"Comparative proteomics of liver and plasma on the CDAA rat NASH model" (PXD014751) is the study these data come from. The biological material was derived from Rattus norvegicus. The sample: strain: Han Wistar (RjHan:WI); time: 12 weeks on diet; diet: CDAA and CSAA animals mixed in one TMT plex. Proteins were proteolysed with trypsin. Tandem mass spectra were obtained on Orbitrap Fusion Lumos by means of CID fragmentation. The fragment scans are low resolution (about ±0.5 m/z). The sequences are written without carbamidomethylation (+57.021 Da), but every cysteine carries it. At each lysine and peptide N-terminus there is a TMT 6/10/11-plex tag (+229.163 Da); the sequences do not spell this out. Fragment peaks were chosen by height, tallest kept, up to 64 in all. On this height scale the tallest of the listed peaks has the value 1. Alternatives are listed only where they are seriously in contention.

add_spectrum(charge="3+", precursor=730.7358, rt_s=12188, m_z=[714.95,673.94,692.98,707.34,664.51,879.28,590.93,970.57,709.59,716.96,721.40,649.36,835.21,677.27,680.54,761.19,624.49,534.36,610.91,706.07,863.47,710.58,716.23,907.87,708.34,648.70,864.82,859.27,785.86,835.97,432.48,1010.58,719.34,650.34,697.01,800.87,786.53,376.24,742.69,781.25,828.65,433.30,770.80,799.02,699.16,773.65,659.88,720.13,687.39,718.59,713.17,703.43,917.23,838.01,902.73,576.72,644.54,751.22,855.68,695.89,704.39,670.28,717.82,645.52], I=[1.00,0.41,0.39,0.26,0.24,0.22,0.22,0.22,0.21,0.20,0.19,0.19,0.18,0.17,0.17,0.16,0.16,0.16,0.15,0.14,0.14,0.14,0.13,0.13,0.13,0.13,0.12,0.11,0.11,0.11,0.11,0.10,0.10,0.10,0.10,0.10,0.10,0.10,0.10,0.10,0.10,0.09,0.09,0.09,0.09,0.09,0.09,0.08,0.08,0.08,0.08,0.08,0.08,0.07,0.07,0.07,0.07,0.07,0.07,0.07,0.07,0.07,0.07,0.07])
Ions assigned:
mz,ion
376.24,y1 +K
707.34,y4 +GNC
863.47,y6 +GV
1010.58,y7 +F
610.91,y9 2+ +PI
970.57,b7
534.36,b8 2+ +P
590.93,b9 2+ +I
664.51,b10 2+ +F
692.98,b11 2+ +G
742.69,b12 2+ +V
708.34,y4 isotope
Likeliest peptide: LPTSDLNPIFGVGNCK
Est. probability: 0.90
Other contenders: none
Elemental formula: C92[13C]8H162N22[15N]2O28S | Theoretical neutral mass: 2189.1920 Da | Explained intensity: 24% | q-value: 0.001 | Source protein: Aldehyde oxidase 3 (Aox3, Q5QE80) | Residues: 363-378 | Organism: Rattus norvegicus | Neutral mass: 2189.186 Da | Order not fixed by the main ion series: L1-N7, G13-C15